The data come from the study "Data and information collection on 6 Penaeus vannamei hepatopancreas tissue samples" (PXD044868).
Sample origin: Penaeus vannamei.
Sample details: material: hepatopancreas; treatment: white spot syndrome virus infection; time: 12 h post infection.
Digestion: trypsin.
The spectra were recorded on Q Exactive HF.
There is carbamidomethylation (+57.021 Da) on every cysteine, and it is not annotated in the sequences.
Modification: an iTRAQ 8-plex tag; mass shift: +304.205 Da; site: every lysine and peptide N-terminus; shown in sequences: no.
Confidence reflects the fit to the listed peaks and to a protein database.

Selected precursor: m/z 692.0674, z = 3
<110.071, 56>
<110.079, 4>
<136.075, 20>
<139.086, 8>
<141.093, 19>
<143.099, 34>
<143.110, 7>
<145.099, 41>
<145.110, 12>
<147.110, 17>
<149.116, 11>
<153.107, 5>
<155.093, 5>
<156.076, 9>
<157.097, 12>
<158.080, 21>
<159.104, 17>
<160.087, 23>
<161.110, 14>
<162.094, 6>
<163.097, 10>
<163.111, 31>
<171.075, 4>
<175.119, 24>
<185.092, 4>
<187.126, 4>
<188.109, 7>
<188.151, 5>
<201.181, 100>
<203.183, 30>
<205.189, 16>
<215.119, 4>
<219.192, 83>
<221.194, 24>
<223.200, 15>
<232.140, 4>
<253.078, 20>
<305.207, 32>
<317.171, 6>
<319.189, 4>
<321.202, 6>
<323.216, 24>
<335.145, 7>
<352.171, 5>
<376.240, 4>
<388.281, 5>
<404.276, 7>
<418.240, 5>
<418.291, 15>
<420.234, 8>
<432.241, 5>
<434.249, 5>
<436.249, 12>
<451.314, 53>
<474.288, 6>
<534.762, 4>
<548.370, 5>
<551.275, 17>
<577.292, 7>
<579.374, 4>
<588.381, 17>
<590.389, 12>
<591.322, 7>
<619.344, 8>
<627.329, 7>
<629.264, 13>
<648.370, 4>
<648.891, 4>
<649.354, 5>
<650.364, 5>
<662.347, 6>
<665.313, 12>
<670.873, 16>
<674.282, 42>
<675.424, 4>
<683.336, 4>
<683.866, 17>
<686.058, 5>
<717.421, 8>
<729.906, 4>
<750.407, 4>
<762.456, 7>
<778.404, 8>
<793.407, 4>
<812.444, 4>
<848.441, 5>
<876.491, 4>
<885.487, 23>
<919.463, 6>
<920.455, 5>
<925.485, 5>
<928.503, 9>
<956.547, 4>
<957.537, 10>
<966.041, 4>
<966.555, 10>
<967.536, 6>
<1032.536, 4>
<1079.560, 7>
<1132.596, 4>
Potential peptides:
  MDNIFKEHK (prob. 0.99)
Modifications: only the fixed ones
Monoisotopic mass: 2073.1809 Da
Precursor mass error: -0.3 ppm
Cleavages seen: 8 of 8
Precursor neutral mass: 2073.180 Da
Order not fixed by the main ion series: none
Peak identities: 451.31 is y1, 588.38 is y2, 717.42 is y3, 648.89 is y5 2+, 762.46 is y7 2+, 436.25 is b1, 551.28 is b2, 665.31 is b3, 778.40 is b4, 925.49 is b5, 812.44 is b8 2+, 670.87 is b6-NH3 2+, 750.41 is a4, 686.06 is p-H2O 3+, 110.07 is Imm-H